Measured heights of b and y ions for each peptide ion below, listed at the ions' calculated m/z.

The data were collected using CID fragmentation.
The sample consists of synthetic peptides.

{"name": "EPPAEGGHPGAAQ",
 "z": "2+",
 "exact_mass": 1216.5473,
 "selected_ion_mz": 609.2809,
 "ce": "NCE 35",
 "data": {"218.114": [4, "y2"], "443.225": [18, "y5"], "496.233": [84, "y11++"], "536.246": [2, "b12++"], "544.760": [4, "y12++"], "580.284": [3, "y6"], "581.257": [1, "b6"], "637.305": [10, "y7"], "638.278": [2, "b7"], "694.327": [100, "y8"], "775.337": [2, "b8"], "823.369": [14, "y9"], "894.406": [3, "y10"], "991.459": [9, "y11"], "1071.485": [1, "b12"]}}

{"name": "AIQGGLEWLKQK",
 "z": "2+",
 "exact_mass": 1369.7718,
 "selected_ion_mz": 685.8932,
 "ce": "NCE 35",
 "data": {"275.171": [13, "y2"], "313.187": [10, "b3"], "370.208": [6, "b4"], "403.266": [27, "y3"], "427.230": [6, "b5"], "501.293": [1, "y8++"], "516.350": [19, "y4"], "529.803": [4, "y9++"], "540.314": [9, "b6"], "593.833": [84, "y10++"], "612.840": [3, "b11++"], "650.375": [16, "y11++"], "669.357": [11, "b7"], "702.430": [40, "y5"], "831.472": [44, "y6"], "855.436": [19, "b8"], "944.556": [11, "y7"], "968.520": [26, "b9"], "1001.578": [24, "y8"], "1058.599": [100, "y9"], "1096.615": [9, "b10"], "1186.658": [20, "y10"], "1224.674": [19, "b11"]}}

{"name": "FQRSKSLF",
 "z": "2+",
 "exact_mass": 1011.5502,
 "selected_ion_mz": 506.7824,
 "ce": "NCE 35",
 "data": {"166.086": [7, "y1"], "276.134": [5, "b2"], "279.170": [8, "y2"], "324.185": [8, "b5++"], "366.202": [2, "y3"], "367.701": [11, "b6++"], "424.243": [100, "b7++"], "432.235": [9, "b3"], "433.248": [22, "y7++"], "494.297": [3, "y4"], "519.267": [3, "b4"], "581.329": [3, "y5"], "647.362": [45, "b5"], "734.394": [9, "b6"], "737.430": [9, "y6"], "847.478": [8, "b7"], "865.489": [2, "y7"]}}

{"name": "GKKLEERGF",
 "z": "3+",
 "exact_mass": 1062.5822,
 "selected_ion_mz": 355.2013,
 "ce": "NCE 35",
 "data": {"166.086": [5, "y1"], "186.124": [10, "b2"], "214.155": [3, "b4++"], "223.108": [6, "y2"], "278.676": [5, "b5++"], "314.219": [5, "b3"], "343.198": [26, "b6++"], "375.693": [3, "y6++"], "379.209": [8, "y3"], "421.248": [3, "b7++"], "427.303": [5, "b4"], "439.740": [100, "y7++"], "449.759": [7, "b8++"], "503.788": [11, "y8++"], "508.251": [34, "y4"], "556.345": [1, "b5"], "637.294": [11, "y5"], "750.378": [6, "y6"]}}

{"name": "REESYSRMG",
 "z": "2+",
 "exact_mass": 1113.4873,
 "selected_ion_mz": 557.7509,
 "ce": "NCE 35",
 "data": {"207.080": [6, "y2"], "225.610": [2, "y4++"], "251.616": [2, "b4++"], "286.151": [9, "b2"], "363.181": [3, "y3"], "376.664": [2, "b6++"], "415.194": [36, "b3"], "450.213": [6, "y4"], "454.715": [100, "b7++"], "479.700": [2, "y8++"], "502.226": [12, "b4"], "520.235": [19, "b8++"], "613.276": [7, "y5"], "665.289": [36, "b5"], "700.308": [47, "y6"], "752.321": [19, "b6"], "829.351": [29, "y7"], "958.393": [25, "y8"]}}

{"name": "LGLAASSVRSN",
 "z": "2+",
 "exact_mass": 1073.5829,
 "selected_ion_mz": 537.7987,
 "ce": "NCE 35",
 "data": {"171.113": [6, "b2"], "220.093": [6, "y2"], "281.651": [4, "y5++"], "284.197": [16, "b3"], "325.167": [1, "y6++"], "355.234": [23, "b4"], "360.685": [1, "y7++"], "376.194": [20, "y3"], "396.204": [3, "y8++"], "426.271": [36, "b5"], "428.256": [7, "b9++"], "452.746": [21, "y9++"], "471.772": [39, "b10++"], "475.262": [26, "y4"], "481.257": [31, "y10++"], "513.303": [14, "b6"], "562.294": [34, "y5"], "600.335": [7, "b7"], "649.326": [100, "y6"], "699.404": [6, "b8"], "720.363": [73, "y7"], "791.401": [34, "y8"], "855.505": [19, "b9"], "904.485": [7, "y9"], "942.537": [7, "b10"], "961.506": [9, "y10"]}}

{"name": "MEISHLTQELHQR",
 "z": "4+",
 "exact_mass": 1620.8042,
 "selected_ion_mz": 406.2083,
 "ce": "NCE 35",
 "data": {"220.622": [3, "y3++"], "261.090": [9, "b2"], "277.164": [12, "y4++"], "299.636": [2, "b5++"], "303.178": [3, "y2"], "341.685": [2, "y5++"], "387.876": [13, "y9+++"], "416.886": [13, "y10+++"], "440.236": [5, "y3"], "454.581": [100, "y11+++"], "456.238": [13, "y7++"], "497.595": [95, "y12+++"], "512.780": [6, "y8++"], "535.253": [3, "b9++"], "553.320": [1, "y4"], "581.310": [4, "y9++"], "598.265": [1, "b5"], "624.826": [8, "y10++"]}}

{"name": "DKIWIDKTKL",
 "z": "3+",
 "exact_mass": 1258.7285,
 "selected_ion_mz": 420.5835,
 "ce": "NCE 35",
 "data": {"132.102": [11, "y1"], "181.126": [1, "y3++"], "244.129": [16, "b2"], "245.173": [26, "y4++"], "260.197": [6, "y2"], "272.150": [11, "b4++"], "302.687": [12, "y5++"], "328.692": [13, "b5++"], "357.213": [11, "b3"], "359.229": [10, "y6++"], "361.245": [15, "y3"], "386.205": [6, "b6++"], "450.253": [2, "b7++"], "452.269": [22, "y7++"], "489.340": [13, "y4"], "500.777": [11, "b8++"], "508.811": [100, "y8++"], "543.293": [19, "b4"], "564.824": [90, "b9++"], "572.858": [28, "y9++"], "604.366": [33, "y5"], "656.377": [6, "b5"], "717.451": [15, "y6"], "771.404": [6, "b6"], "899.499": [1, "b7"], "903.530": [4, "y7"], "1000.546": [1, "b8"]}}

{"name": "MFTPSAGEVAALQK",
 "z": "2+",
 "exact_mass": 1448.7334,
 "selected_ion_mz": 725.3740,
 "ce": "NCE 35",
 "data": {"275.171": [3, "y2"], "279.116": [9, "b2"], "380.164": [28, "b3"], "388.255": [4, "y3"], "459.293": [9, "y4"], "530.330": [8, "y5"], "535.796": [66, "y11++"], "586.320": [72, "y12++"], "629.398": [5, "y6"], "635.286": [7, "b6"], "659.854": [3, "y13++"], "692.307": [3, "b7"], "758.441": [3, "y7"], "815.462": [22, "y8"], "821.350": [3, "b8"], "886.499": [7, "y9"], "920.418": [4, "b9"], "973.531": [8, "y10"], "991.455": [5, "b10"], "1062.492": [4, "b11"], "1070.584": [100, "y11"], "1171.632": [22, "y12"], "1175.577": [4, "b12"], "1303.635": [4, "b13"]}}